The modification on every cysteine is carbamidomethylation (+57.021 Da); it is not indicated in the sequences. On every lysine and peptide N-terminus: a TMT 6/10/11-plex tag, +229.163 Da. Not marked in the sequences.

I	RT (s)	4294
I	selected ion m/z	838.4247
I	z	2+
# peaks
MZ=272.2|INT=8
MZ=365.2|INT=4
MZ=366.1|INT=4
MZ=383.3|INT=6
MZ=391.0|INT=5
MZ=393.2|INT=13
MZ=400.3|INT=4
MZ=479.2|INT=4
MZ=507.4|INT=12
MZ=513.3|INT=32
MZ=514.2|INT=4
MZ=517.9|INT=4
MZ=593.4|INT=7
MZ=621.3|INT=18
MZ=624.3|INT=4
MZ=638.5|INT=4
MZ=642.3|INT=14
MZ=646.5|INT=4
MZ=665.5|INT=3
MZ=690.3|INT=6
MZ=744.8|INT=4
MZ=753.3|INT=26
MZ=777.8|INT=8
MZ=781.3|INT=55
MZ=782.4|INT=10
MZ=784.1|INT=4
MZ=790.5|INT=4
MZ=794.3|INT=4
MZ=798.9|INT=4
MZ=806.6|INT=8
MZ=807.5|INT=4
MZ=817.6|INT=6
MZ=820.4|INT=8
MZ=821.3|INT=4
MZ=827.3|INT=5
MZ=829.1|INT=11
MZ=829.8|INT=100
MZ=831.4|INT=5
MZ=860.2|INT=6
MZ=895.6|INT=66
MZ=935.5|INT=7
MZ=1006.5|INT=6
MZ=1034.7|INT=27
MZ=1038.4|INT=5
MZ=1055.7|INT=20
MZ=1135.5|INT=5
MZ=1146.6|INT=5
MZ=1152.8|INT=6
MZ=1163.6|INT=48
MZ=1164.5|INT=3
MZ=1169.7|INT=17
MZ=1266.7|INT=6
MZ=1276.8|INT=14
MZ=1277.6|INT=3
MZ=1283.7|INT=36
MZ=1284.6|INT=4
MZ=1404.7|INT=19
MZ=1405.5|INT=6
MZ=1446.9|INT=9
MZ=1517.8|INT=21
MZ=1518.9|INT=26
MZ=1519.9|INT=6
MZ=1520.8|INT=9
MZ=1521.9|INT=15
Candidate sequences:
  YNNCPGVEIQPR - very strong, 99%
Modifications: only the fixed ones | Calculated mass: 1674.8351 Da | Precursor error: -0.1 ppm | Matched intensity: 74% | Backbone bonds with an ion: 9 of 11 | Organism: Paratrimastix pyriformis | Precursor neutral mass: 1674.835 Da | Residues whose order the peaks leave open: P5-G6, P11-R12
Peak labels: 829.8 [precursor-H2O^2]; 895.6 [y8]; 781.3 [b4]; 1163.6 [b8]; 1283.7 [y11]; 513.3 [y4]; 1034.7 [b7]; 753.3 [a4]; 1055.7 [y9]; 1404.7 [b10]; 621.3 [b3]; 1169.7 [y10]; 1276.8 [b9]; 642.3 [y5]; 393.2 [b1]; 507.4 [b2]; 782.4 [b4 isotope]; 272.2 [y2]; 593.4 [a3]; 935.5 [b6]; 1266.7 [y11-NH3]; 383.3 [y3-NH3]; 1006.5 [a7]; 1135.5 [a8]; 1146.6 [b8-NH3]; 514.2 [y4 isotope]; 365.2 [a1]; 1284.6 [y11 isotope]; 400.3 [y3]; 624.3 [y5-H2O]; 479.2 [a2]; 1164.5 [b8 isotope]; 1277.6 [b9 isotope]

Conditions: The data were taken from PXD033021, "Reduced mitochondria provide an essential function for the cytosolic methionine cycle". Sample origin: Paratrimastix pyriformis. The study maps the subcellular proteome of the free-living anaerobic flagellate Paratrimastix pyriformis, which has reduced mitochondria, using LOPIT. Differential centrifugation fractions were TMT-labelled, pooled into one multiplex and split into high-pH reversed-phase fractions, to assign proteins to organelles including those of one-carbon folate metabolism. Experimental condition: material: cells; tmt channels: differential centrifugation subcellular fractions (LOPIT). The sample was digested using trypsin. Recorded with CID fragmentation (instrument: Orbitrap Fusion). Expect fragment mass errors of up to 0.5 m/z.